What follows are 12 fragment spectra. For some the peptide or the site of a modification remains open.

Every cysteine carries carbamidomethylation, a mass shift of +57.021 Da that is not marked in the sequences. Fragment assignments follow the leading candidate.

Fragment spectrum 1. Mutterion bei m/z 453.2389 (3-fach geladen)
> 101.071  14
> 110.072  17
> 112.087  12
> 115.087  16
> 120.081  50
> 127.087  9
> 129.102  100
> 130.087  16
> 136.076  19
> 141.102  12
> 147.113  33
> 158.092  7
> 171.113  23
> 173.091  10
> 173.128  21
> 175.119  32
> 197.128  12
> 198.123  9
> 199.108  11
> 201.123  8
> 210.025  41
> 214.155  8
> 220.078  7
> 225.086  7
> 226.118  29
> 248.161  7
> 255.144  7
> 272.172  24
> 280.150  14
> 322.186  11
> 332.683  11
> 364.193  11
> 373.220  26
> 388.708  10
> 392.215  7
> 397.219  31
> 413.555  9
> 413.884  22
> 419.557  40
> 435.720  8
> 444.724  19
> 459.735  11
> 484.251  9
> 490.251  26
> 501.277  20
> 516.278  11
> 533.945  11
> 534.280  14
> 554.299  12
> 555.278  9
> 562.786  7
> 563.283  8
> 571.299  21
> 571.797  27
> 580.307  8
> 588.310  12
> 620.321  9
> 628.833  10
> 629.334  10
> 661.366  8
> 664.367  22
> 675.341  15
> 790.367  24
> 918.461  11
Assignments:
| m/z | ion |
|---|---|
| 175.119 | y1 +R |
| 272.172 | y2 +P |
| 373.220 | y3 +T |
| 501.277 | y4 +Q |
| 588.310 | y5 +S |
| 675.341 | y6 +S |
| 790.367 | y7 +D |
| 918.461 | y8 +K |
| 459.735 | y8(2+) |
| 516.278 | y9(2+) +L |
| 580.307 | y10(2+) +Q |
| 628.833 | y11(2+) +P |
| 419.557 | y11(3+) |
| 199.108 | b2 +TP |
| 158.092 | y1-NH3 |
| 255.144 | y2-NH3 |
| 484.251 | y4-NH3 |
| 571.299 | y10-H2O(2+) |
| 571.797 | y10-NH3(2+) |
| 620.321 | y11-NH3(2+) |
| 171.113 | a2 |
| 101.071 | immonium Q |
| 112.087 | immonium R-NH3 |
| 629.334 | y11(2+) 13C |
ID: TPQLKDSSQTPR (prob. 0.99)

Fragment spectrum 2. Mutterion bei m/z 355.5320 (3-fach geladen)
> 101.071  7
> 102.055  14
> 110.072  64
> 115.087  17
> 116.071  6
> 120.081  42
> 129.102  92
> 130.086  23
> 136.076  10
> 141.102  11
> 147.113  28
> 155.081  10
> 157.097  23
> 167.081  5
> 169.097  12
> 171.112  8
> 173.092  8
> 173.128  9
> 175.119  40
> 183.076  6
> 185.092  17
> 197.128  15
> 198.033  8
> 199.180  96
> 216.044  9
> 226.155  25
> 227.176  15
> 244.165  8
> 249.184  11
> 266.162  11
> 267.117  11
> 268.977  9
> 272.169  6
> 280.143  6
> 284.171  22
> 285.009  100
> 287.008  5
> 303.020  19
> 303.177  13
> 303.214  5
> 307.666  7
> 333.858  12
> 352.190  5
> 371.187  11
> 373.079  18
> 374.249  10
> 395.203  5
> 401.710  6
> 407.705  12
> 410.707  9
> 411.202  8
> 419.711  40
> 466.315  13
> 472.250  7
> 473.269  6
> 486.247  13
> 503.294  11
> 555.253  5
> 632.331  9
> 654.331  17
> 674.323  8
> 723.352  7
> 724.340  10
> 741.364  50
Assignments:
| m/z | ion |
|---|---|
| 147.113 | y1 +K |
| 284.171 | y2 +H |
| 654.331 | y5 +NQQ |
| 741.364 | y6 +S |
| 371.187 | y6(2+) |
| 419.711 | y7(2+) +P |
| 280.143 | y7(3+) |
| 227.176 | b2 +LL |
| 129.102 | y1-H2O |
| 130.086 | y1-NH3 |
| 266.162 | y2-H2O |
| 395.203 | y3-NH3 |
| 723.352 | y6-H2O |
| 724.340 | y6-NH3 |
| 410.707 | y7-H2O(2+) |
| 411.202 | y7-NH3(2+) |
| 199.180 | a2 |
| 555.253 | int PSNQQ |
| 101.071 | immonium Q |
| 110.072 | immonium H |
ID: LLPSNQQHK (prob. 0.99)

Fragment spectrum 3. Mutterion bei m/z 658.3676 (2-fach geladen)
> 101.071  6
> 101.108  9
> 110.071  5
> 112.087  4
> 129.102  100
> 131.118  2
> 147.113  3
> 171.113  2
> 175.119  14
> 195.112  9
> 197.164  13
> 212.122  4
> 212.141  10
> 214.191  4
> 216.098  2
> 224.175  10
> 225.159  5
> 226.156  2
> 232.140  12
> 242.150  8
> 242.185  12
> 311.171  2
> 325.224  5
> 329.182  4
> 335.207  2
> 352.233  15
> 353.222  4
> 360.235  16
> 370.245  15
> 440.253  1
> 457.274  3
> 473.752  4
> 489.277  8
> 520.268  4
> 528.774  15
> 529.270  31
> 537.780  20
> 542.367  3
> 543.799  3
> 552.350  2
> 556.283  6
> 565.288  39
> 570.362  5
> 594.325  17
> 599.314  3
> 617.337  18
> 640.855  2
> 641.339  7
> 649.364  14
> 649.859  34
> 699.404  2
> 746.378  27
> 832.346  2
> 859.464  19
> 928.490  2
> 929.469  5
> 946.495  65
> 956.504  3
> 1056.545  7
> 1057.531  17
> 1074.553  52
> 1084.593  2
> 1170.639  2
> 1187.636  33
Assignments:
| m/z | ion |
|---|---|
| 175.119 | y1 +R |
| 232.140 | y2 +G |
| 360.235 | y3 +K |
| 489.277 | y4 +E |
| 617.337 | y5 +Q |
| 746.378 | y6 +E |
| 859.464 | y7 +L |
| 946.495 | y8 +S |
| 473.752 | y8(2+) |
| 1074.553 | y9 +Q |
| 537.780 | y9(2+) |
| 1187.636 | y10 +L |
| 594.325 | y10(2+) |
| 242.185 | b2 +KL |
| 370.245 | b3 +Q |
| 457.274 | b4 +S |
| 570.362 | b5 +L |
| 699.404 | b6 +E |
| 956.504 | b8 +QE |
| 1084.593 | b9 +K |
| 928.490 | y8-H2O |
| 929.469 | y8-NH3 |
| 1056.545 | y9-H2O |
| 1057.531 | y9-NH3 |
| 528.774 | y9-H2O(2+) |
| 529.270 | y9-NH3(2+) |
| 224.175 | b2-H2O |
| 225.159 | b2-NH3 |
| 352.233 | b3-H2O |
| 353.222 | b3-NH3 |
| 440.253 | b4-NH3 |
| 552.350 | b5-H2O |
| 101.108 | a1 |
| 214.191 | a2 |
| 542.367 | a5 |
| 649.364 | p-H2O(2+) |
| 649.859 | p-NH3(2+) |
| 216.098 | int QS |
| 242.150 | int LQ |
| 311.171 | int LQS-H2O |
| 329.182 | int LQS |
| 101.071 | immonium Q |
| 112.087 | immonium R-NH3 |
ID: KLQSLEQEKGR (prob. 0.99)

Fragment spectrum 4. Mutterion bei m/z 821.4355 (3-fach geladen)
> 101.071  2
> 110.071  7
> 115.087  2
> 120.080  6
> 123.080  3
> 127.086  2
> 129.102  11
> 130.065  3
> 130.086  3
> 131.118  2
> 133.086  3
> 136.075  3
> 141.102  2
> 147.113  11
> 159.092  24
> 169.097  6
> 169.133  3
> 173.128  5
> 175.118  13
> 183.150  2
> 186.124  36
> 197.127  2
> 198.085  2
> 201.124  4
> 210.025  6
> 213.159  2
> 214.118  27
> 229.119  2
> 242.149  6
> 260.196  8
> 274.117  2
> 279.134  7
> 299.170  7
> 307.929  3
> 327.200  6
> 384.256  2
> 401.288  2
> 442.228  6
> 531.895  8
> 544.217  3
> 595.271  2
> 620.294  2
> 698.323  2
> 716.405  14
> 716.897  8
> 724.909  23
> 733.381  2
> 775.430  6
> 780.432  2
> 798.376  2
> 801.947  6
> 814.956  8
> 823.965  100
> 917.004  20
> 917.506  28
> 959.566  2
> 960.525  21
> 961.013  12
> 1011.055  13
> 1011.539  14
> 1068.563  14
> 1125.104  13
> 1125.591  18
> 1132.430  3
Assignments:
| m/z | ion |
|---|---|
| 175.118 | y1 +R |
| 401.288 | y3 +LL |
| 724.909 | y13(2+) |
| 775.430 | y14(2+) +T |
| 823.965 | y15(2+) +P |
| 917.004 | y16(2+) +W |
| 960.525 | y17(2+) +S |
| 1011.055 | y18(2+) +T |
| 1068.563 | y19(2+) +D |
| 1125.104 | y20(2+) +L |
| 214.118 | b2 +NV |
| 327.200 | b3 +L |
| 442.228 | b4 +D |
| 384.256 | y3-NH3 |
| 716.405 | y13-NH3(2+) |
| 814.956 | y15-H2O(2+) |
| 798.376 | b7-H2O |
| 186.124 | a2 |
| 141.102 | int PA-CO |
| 169.097 | int PA |
| 201.124 | int LD-CO |
| 213.159 | int VL |
| 229.119 | int LD |
| 274.117 | int SW |
| 159.092 | immonium W |
| 917.506 | y16(2+) 13C |
ID: NVLDTSWPTPPPALREASELLR (prob. 0.90)

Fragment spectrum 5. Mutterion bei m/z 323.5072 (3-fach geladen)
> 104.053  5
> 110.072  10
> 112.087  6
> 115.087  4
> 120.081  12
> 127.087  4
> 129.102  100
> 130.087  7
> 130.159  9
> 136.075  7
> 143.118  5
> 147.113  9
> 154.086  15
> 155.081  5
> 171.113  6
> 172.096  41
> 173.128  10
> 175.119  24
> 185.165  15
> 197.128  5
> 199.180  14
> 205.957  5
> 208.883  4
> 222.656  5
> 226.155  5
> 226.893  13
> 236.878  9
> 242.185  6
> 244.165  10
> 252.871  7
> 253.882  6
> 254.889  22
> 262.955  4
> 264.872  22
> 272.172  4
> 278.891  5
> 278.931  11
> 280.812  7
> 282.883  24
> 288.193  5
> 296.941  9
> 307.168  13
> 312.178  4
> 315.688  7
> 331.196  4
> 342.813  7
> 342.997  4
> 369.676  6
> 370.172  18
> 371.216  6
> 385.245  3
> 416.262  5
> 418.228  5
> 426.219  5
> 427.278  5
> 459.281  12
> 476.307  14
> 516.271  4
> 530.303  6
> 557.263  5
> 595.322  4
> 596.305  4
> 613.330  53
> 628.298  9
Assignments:
| m/z | ion |
|---|---|
| 175.119 | y1 +R |
| 312.178 | y2 +H |
| 426.219 | y3 +N |
| 557.263 | y4 +M |
| 628.298 | y5 +A |
| 370.172 | y6-NH3(2+) |
| 185.165 | a2 |
| 104.053 | immonium M |
| 110.072 | immonium H |
| 112.087 | immonium R-NH3 |
ID: VIQAMNHR (prob. 0.90)

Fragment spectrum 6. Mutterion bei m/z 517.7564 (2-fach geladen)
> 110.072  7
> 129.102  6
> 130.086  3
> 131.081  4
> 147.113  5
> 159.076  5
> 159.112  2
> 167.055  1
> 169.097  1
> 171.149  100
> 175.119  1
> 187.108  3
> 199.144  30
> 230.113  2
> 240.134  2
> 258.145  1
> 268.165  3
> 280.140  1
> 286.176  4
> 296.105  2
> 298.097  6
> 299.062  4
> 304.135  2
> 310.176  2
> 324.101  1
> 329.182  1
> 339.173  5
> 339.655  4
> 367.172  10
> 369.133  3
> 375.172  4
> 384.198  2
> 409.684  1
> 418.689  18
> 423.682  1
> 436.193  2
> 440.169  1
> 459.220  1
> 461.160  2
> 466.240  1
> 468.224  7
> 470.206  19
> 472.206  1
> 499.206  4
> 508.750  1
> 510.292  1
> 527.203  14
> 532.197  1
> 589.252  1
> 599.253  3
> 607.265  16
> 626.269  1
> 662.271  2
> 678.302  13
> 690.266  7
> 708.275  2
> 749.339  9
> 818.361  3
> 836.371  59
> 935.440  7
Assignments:
| m/z | ion |
|---|---|
| 175.119 | y1 +R |
| 749.339 | y5 |
| 375.172 | y5(2+) |
| 935.440 | y7 +SV |
| 468.224 | y7(2+) |
| 187.108 | b2 +VS |
| 286.176 | b3 +V |
| 459.220 | y7-H2O(2+) |
| 169.097 | b2-H2O |
| 268.165 | b3-H2O |
| 159.112 | a2 |
| 508.750 | p-H2O(2+) |
ID: VSVDCLWR (prob. 0.80)

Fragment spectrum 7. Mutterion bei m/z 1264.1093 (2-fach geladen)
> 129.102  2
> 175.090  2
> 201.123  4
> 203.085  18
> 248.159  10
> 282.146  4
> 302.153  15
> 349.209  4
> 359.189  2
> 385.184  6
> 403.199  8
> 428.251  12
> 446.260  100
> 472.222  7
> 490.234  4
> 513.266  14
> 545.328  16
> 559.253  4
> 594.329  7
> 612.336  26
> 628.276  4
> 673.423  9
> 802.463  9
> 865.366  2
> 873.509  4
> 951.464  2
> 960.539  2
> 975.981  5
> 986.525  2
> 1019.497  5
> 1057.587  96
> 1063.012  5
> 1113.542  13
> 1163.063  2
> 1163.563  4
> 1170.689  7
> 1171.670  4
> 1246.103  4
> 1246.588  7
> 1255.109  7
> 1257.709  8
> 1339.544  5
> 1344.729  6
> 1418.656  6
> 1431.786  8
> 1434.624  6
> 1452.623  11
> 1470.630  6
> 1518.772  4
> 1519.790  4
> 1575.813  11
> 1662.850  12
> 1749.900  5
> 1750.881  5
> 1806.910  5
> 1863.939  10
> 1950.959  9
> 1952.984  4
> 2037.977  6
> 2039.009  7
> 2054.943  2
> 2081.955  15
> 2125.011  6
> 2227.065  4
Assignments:
| m/z | ion |
|---|---|
| 248.159 | y2 +TK |
| 349.209 | y3 +T |
| 446.260 | y4 +P |
| 545.328 | y5 +V |
| 673.423 | y6 +K |
| 802.463 | y7 +E |
| 873.509 | y8 +A |
| 960.539 | y9 +S |
| 1057.587 | y10 +P |
| 1170.689 | y11 +I |
| 1257.709 | y12 +S |
| 1344.729 | y13 +S |
| 1431.786 | y14 +S |
| 1518.772 | y15 +S |
| 1575.813 | y16 +G |
| 1662.850 | y17 +S |
| 1749.900 | y18 +S |
| 1806.910 | y19 +G |
| 1863.939 | y20 +G |
| 1950.959 | y21 +S |
| 975.981 | y21(2+) |
| 2037.977 | y22 +S |
| 1019.497 | y22(2+) |
| 2125.011 | y23 +S |
| 1063.012 | y23(2+) |
| 1113.542 | y24(2+) +T |
| 1163.063 | y25(2+) +V |
| 203.085 | b2 +MA |
| 302.153 | b3 +V |
| 403.199 | b4 +T |
| 490.234 | b5 +S |
| 865.366 | b10 |
| 1470.630 | b17 |
| 2081.955 | b23 |
| 129.102 | y1-H2O |
| 428.251 | y4-H2O |
| 385.184 | b4-H2O |
| 472.222 | b5-H2O |
| 559.253 | b6-H2O |
| 1339.544 | b16-H2O |
| 1452.623 | b17-H2O |
| 175.090 | a2 |
| 1255.109 | p-H2O(2+) |
| 201.123 | int VT |
| 359.189 | int AVTS |
| 513.266 | int PSAEK |
| 612.336 | int PSAEKV |
| 1163.563 | y25(2+) 13C |
ID: MAVTSSSGGSSGSSSSIPSAEKVPTTK (prob. 0.99)

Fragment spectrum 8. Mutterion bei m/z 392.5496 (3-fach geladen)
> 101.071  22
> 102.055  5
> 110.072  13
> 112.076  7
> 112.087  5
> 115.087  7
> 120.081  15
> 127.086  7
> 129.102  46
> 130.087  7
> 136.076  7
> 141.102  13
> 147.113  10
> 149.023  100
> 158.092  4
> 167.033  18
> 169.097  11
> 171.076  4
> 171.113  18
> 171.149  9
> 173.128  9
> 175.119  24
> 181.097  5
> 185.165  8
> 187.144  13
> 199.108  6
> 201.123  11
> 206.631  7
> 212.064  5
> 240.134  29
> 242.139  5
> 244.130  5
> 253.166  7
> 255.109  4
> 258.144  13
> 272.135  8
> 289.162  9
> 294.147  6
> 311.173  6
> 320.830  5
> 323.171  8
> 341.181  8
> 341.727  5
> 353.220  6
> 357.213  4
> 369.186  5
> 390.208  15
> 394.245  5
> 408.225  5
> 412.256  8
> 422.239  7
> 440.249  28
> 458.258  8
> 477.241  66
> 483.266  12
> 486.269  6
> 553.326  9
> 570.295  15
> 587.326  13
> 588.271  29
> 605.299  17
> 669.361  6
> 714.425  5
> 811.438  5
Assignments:
| m/z | ion |
|---|---|
| 175.119 | y1 +R |
| 289.162 | y2 +N |
| 390.208 | y3 +T |
| 477.241 | y4 +S |
| 605.299 | y5 +Q |
| 258.144 | b2 +EK |
| 458.258 | b4 +TV |
| 158.092 | y1-NH3 |
| 272.135 | y2-NH3 |
| 588.271 | y5-NH3 |
| 294.147 | y5-H2O(2+) |
| 240.134 | b2-H2O |
| 341.181 | b3-H2O |
| 440.249 | b4-H2O |
| 553.326 | b5-H2O |
| 102.055 | a1 |
| 101.071 | immonium Q |
| 112.087 | immonium R-NH3 |
ID: EKTVLQSTNR (prob. 0.99)

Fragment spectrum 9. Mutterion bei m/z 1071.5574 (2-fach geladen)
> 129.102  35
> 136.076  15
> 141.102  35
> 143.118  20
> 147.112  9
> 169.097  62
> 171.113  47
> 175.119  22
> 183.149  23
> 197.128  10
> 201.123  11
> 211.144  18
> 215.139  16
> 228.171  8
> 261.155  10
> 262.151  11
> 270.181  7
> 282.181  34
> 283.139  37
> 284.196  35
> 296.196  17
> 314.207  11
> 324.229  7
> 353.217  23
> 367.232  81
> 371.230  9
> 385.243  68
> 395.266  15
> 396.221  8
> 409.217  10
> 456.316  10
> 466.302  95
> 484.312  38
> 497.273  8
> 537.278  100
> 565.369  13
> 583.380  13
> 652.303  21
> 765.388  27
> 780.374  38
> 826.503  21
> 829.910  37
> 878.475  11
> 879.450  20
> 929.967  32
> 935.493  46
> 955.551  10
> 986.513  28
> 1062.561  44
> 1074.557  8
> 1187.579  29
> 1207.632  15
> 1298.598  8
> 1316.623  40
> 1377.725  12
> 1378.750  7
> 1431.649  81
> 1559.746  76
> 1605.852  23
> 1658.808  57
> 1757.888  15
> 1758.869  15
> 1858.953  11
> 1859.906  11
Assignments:
| m/z | ion |
|---|---|
| 175.119 | y1 +R |
| 262.151 | y2 +S |
| 409.217 | y3 +F |
| 537.278 | y4 +Q |
| 652.303 | y5 +D |
| 765.388 | y6 +L |
| 878.475 | y7 +I |
| 935.493 | y8 +G |
| 1187.579 | y10 +DH |
| 1316.623 | y11 +E |
| 1431.649 | y12 +D |
| 1559.746 | y13 +K |
| 780.374 | y13(2+) |
| 1658.808 | y14 +V |
| 829.910 | y14(2+) |
| 1757.888 | y15 +V |
| 879.450 | y15(2+) |
| 929.967 | y16(2+) +T |
| 986.513 | y17(2+) +L |
| 171.113 | b2 +AV |
| 284.196 | b3 +L |
| 385.243 | b4 +T |
| 484.312 | b5 +V |
| 583.380 | b6 +V |
| 826.503 | b8 +KD |
| 955.551 | b9 +E |
| 1207.632 | b11 +DH |
| 1377.725 | b13 +GI |
| 1605.852 | b15 +LD |
| 367.232 | b4-H2O |
| 466.302 | b5-H2O |
| 565.369 | b6-H2O |
| 143.118 | a2 |
| 456.316 | a5 |
| 1062.561 | p-H2O(2+) |
| 197.128 | int LT-H2O |
| 201.123 | int TV |
| 215.139 | int LT |
| 228.171 | int VK |
| 296.196 | int VLT-H2O |
| 314.207 | int VLT |
ID: AVLTVVKDEDHGILDQFSR (prob. 0.99)

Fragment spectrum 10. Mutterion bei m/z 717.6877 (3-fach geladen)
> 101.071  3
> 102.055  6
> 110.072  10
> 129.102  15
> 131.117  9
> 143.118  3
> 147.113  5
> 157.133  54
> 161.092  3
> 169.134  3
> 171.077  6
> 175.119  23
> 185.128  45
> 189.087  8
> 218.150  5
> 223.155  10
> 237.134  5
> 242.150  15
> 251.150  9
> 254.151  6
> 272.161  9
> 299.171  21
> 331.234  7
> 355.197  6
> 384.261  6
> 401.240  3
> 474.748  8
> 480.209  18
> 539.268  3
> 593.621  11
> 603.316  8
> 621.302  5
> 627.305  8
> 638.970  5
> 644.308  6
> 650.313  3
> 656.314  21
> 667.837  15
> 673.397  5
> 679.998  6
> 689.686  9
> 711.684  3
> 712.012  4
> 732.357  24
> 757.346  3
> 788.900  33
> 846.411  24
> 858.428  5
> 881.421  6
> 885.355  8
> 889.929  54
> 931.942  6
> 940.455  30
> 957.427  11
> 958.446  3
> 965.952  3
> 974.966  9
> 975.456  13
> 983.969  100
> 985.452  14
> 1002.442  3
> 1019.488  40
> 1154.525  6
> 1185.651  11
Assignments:
| m/z | ion |
|---|---|
| 175.119 | y1 +R |
| 474.748 | y8(2+) |
| 539.268 | y9(2+) +E |
| 603.316 | y10(2+) +K |
| 667.837 | y11(2+) +E |
| 732.357 | y12(2+) +E |
| 788.900 | y13(2+) +I |
| 846.411 | y14(2+) +D |
| 889.929 | y15(2+) +S |
| 940.455 | y16(2+) +T |
| 627.305 | y16(3+) |
| 983.969 | y17(2+) +S |
| 656.314 | y17(3+) |
| 1019.488 | y18(2+) +A |
| 679.998 | y18(3+) |
| 185.128 | b2 +LA |
| 272.161 | b3 +S |
| 881.421 | y15-NH3(2+) |
| 931.942 | y16-NH3(2+) |
| 974.966 | y17-H2O(2+) |
| 975.456 | y17-NH3(2+) |
| 254.151 | b3-H2O |
| 355.197 | b4-H2O |
| 650.313 | b12-H2O(2+) |
| 157.133 | a2 |
| 711.684 | p-H2O(3+) |
| 712.012 | p-NH3(3+) |
| 161.092 | int ST-CO |
| 171.077 | int ST-H2O |
| 189.087 | int ST |
| 102.055 | immonium E |
ID: LASTSDIEEKENRESSSLR (prob. 0.99)

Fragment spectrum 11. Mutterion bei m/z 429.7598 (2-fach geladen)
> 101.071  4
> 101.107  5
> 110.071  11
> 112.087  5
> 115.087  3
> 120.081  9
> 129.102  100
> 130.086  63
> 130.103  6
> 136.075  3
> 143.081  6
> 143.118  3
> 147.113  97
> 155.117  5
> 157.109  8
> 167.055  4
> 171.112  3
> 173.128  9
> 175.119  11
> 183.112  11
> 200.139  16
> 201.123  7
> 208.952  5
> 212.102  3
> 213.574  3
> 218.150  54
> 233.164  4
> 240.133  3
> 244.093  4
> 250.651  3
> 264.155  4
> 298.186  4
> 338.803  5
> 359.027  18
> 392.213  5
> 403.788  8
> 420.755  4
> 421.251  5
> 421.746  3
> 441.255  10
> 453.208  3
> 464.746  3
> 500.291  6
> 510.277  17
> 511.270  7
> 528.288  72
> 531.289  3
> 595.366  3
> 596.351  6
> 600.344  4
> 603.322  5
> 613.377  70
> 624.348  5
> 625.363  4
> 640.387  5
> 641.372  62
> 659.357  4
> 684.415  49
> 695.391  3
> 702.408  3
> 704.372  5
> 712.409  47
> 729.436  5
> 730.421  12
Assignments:
| m/z | ion |
|---|---|
| 147.113 | y1 +K |
| 218.150 | y2 +A |
| 702.408 | y7 |
| 441.255 | b4 |
| 528.288 | b5 +S |
| 641.372 | b6 +I |
| 712.409 | b7 +A |
| 129.102 | y1-H2O |
| 130.086 | y1-NH3 |
| 200.139 | y2-H2O |
| 201.123 | y2-NH3 |
| 510.277 | b5-H2O |
| 624.348 | b6-NH3 |
| 500.291 | a5 |
| 613.377 | a6 |
| 684.415 | a7 |
| 420.755 | p-H2O(2+) |
| 421.251 | p-NH3(2+) |
| 143.118 | int LG-CO |
| 171.112 | int LG |
| 101.107 | immonium K |
| 112.087 | immonium R-NH3 |
ID: RNLGSIAK (prob. 0.98)

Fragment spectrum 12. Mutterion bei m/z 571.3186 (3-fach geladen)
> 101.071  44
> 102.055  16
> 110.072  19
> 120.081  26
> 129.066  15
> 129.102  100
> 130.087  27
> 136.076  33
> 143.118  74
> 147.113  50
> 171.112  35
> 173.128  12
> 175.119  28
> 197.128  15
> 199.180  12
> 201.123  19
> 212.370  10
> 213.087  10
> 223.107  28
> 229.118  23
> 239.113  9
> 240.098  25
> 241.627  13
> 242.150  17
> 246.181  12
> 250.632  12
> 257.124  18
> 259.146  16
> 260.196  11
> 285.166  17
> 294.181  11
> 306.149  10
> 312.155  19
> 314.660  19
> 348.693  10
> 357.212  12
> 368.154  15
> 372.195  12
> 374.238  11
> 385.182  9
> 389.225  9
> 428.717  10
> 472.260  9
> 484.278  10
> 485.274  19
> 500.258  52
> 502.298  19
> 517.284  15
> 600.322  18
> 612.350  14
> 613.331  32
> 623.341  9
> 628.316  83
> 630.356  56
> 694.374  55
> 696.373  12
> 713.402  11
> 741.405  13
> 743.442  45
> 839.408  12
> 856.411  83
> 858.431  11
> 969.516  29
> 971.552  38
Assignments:
| m/z | ion |
|---|---|
| 147.113 | y1 +K |
| 246.181 | y2 +V |
| 374.238 | y3 +Q |
| 502.298 | y4 +Q |
| 630.356 | y5 +Q |
| 743.442 | y6 +L |
| 971.552 | y8 +DL |
| 285.166 | b2 +RQ |
| 372.195 | b3 +S |
| 500.258 | b4 +Q |
| 250.632 | b4(2+) |
| 628.316 | b5 +Q |
| 314.660 | b5(2+) |
| 741.405 | b6 +L |
| 428.717 | b7(2+) +D |
| 969.516 | b8 +L |
| 129.102 | y1-H2O |
| 130.087 | y1-NH3 |
| 357.212 | y3-NH3 |
| 485.274 | y4-NH3 |
| 613.331 | y5-NH3 |
| 241.627 | b4-H2O(2+) |
| 306.149 | b5-NH3(2+) |
| 839.408 | b7-NH3 |
| 472.260 | a4 |
| 600.322 | a5 |
| 713.402 | a6 |
| 201.123 | int LD-CO |
| 229.118 | int LD |
| 242.150 | int QL |
| 257.124 | int QQ |
| 385.182 | int QQQ |
| 101.071 | immonium Q |
ID: RQSQQLDLLQQQVK (prob. 0.99)

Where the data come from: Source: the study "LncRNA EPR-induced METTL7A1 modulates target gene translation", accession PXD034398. Organism: Mus musculus. The study examines how the lncRNA EPR induces Mettl7a1 in mouse mammary gland cells and what METTL7A1 does in the cytoplasm. Mass spectrometry identified proteins co-purifying with FLAG-tagged METTL7A1 in NMuMG cells compared with mock cells, pointing to translation initiation factors and RNA-binding proteins. Enzyme used for proteolysis: trypsin. The peptides were measured on Q Exactive.